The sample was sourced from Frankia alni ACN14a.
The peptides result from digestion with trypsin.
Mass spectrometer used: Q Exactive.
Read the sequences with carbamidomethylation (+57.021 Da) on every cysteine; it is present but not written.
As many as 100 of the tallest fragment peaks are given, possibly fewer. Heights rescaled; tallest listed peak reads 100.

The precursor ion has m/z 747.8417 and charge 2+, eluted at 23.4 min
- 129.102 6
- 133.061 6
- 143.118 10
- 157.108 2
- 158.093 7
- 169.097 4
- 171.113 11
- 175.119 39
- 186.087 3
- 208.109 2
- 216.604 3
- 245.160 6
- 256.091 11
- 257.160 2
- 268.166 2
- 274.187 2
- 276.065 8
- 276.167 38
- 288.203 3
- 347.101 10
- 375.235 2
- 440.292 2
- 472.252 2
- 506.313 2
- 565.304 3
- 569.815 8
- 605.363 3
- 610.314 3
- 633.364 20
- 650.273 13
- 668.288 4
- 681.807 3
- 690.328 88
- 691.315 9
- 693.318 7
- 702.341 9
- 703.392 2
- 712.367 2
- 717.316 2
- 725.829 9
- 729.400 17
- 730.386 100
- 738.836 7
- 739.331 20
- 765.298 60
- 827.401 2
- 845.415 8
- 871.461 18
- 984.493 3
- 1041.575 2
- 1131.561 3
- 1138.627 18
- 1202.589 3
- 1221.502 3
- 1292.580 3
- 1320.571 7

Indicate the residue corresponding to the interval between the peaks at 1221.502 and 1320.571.
The gap equals 99.069 and corresponds to valine (V), which has a residue mass of 99.068.

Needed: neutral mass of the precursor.
1493.669 Da = 2 × (m/z − 1.00728).

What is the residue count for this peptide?
Its length is 13 residues.

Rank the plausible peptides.
DCAFRDPSGNTVR (confidence 99%)

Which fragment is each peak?
m/z 157.11: y1-H2O
m/z 158.09: y1-NH3
m/z 175.12: y1
m/z 257.16: y2-NH3
m/z 274.19: y2
m/z 276.07: b2
m/z 347.10: b3
m/z 375.24: y3
m/z 472.25: y4-NH3
m/z 610.31: y11++
m/z 650.27: b5
m/z 690.33: y12++
m/z 712.37: y7-H2O
m/z 730.39: y7
m/z 738.84: parent-H2O++
m/z 739.33: parent-NH3++
m/z 765.30: b6
m/z 827.40: y8-H2O
m/z 845.42: y8
m/z 984.49: y9-NH3
m/z 1131.56: y10-NH3
m/z 1202.59: y11-NH3
m/z 1221.50: b11
m/z 1320.57: b12

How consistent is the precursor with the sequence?
The theoretical m/z is 747.8413, which gives an error of +0.5 ppm.

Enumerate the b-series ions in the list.
b2, b3, b5, b6, b11 and b12.

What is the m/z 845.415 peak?
m/z 845.415 is identified as y8, representing the last 8 residues (DPSGNTVR), charge 1+.

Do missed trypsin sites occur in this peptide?
1, located after R5.